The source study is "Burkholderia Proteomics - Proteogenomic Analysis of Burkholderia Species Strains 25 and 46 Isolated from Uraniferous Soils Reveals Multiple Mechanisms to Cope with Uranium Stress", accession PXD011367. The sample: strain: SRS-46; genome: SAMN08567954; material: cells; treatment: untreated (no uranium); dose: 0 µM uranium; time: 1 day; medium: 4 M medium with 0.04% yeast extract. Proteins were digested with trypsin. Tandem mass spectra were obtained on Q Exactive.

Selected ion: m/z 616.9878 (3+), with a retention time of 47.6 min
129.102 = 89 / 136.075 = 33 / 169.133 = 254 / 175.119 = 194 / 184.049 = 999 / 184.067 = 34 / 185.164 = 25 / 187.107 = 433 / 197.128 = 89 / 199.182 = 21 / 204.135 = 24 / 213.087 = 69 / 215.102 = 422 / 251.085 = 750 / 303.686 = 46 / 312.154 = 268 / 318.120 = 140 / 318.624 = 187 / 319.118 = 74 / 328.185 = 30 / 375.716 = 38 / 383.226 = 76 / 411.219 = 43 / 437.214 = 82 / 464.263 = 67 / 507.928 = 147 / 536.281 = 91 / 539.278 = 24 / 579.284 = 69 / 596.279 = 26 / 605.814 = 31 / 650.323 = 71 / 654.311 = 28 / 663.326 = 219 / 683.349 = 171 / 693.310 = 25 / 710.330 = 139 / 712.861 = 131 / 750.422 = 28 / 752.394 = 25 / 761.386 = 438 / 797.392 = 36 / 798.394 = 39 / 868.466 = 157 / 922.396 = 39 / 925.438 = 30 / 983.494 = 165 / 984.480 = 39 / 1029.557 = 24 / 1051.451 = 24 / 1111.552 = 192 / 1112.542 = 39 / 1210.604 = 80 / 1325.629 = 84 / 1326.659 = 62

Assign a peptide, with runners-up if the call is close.
DVIPVDINDGKFVFDR, 0.99

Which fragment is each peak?
| m/z | ion |
|---|---|
| 175.119 | y1 |
| 187.107 | a2 |
| 215.102 | b2 |
| 312.154 | int. PVD |
| 328.185 | b3 |
| 437.214 | y3 |
| 507.928 | y13 3+ |
| 536.281 | y4 |
| 539.278 | int. PVDIN |
| 605.814 | y10 2+ |
| 654.311 | int. PVDIND |
| 663.326 | y11 2+ |
| 683.349 | y5 |
| 712.861 | y12 2+ |
| 761.386 | y13 2+ |
| 868.466 | y7 |
| 983.494 | y8 |